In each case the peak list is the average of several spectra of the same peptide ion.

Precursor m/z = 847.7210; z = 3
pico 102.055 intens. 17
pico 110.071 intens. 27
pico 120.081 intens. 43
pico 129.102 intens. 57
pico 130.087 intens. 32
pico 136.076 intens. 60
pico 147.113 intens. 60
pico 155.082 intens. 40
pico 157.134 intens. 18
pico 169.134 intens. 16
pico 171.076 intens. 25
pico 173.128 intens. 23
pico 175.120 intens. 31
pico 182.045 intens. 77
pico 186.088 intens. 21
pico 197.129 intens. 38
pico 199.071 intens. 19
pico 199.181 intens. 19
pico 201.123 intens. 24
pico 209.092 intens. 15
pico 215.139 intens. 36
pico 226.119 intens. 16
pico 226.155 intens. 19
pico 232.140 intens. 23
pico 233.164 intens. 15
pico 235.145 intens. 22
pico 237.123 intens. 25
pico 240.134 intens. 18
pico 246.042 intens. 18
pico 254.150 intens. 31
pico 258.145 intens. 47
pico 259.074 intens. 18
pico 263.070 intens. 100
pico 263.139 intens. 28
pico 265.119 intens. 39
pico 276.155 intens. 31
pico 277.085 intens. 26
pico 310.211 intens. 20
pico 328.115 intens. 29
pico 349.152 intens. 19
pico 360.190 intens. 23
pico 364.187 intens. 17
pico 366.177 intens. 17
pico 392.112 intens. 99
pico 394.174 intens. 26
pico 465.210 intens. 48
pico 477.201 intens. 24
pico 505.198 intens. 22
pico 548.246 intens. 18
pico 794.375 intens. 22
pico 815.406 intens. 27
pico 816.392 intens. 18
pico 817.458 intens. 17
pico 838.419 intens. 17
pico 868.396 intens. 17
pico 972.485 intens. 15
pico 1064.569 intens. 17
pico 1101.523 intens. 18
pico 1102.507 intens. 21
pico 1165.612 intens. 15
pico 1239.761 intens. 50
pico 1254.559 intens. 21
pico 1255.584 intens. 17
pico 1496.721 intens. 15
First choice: DM(ox)EILTYVLEGTVEHQDSM(ox)GNK
Assignment confidence: 60%
Labelled peaks: imm(E) at 102.06, imm(H) at 110.07, y1-H2O at 129.10, y1-NH3 at 130.09, imm(Y) at 136.08, y1 at 147.11, b2-CH4SO at 199.07, int(GTV-H2O) at 240.13, int(GTV) at 258.15, b2 at 263.07, b3-CH4SO at 328.12, int(TYV) at 364.19, int(VEH) at 366.18, b3 at 392.11, y4 at 465.21, a4 at 477.20, b4 at 505.20, y8-CH4SO at 868.40, y12-CH4SO at 1254.56

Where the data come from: Biological source: Escherichia coli. Fragmentation technique: HCD.